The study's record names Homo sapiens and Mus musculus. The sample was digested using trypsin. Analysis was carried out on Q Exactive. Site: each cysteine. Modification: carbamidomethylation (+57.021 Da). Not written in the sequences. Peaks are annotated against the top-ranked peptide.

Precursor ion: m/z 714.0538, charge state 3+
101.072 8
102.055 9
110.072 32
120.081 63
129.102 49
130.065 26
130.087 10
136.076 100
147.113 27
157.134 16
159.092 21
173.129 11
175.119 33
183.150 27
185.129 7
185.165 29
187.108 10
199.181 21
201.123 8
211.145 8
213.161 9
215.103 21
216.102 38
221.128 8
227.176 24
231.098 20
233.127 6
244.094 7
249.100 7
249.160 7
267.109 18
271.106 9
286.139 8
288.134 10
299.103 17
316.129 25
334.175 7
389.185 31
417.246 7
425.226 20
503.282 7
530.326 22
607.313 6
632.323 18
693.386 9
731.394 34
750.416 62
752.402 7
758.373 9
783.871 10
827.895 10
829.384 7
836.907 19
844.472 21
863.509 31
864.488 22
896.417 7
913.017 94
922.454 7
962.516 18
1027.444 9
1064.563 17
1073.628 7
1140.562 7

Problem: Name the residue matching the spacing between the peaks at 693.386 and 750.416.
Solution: Gap: 57.030 | Match: glycine (G) | Residue mass: 57.021

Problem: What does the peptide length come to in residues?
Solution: It has 19 residues.

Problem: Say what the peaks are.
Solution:
y1 +R 175.119
y3 +IE 417.246
y4 +I 530.326
y5 +Y 693.386
y6 +G 750.416
y7 +L 863.509
y9 +PI 1073.628
y16++ 864.488
y17++ +P 913.017
b2 +WE 316.129
a2 288.134
internal LGY 334.175
immonium E 102.055
immonium Y 136.076
immonium W 159.092

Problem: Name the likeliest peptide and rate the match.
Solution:
* WEPPLKDGGSPILGYIIER: confident, 99%

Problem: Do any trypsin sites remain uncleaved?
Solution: 1 altogether: after K6.

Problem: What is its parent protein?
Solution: Titin (TTN, Q8WZ42, Homo sapiens), residues 14239 to 14257; number of other genes with the same peptide: 1.

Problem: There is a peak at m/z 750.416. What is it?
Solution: mz=750.416; ion=y6; description=the last 6 residues (GYIIER), charge 1+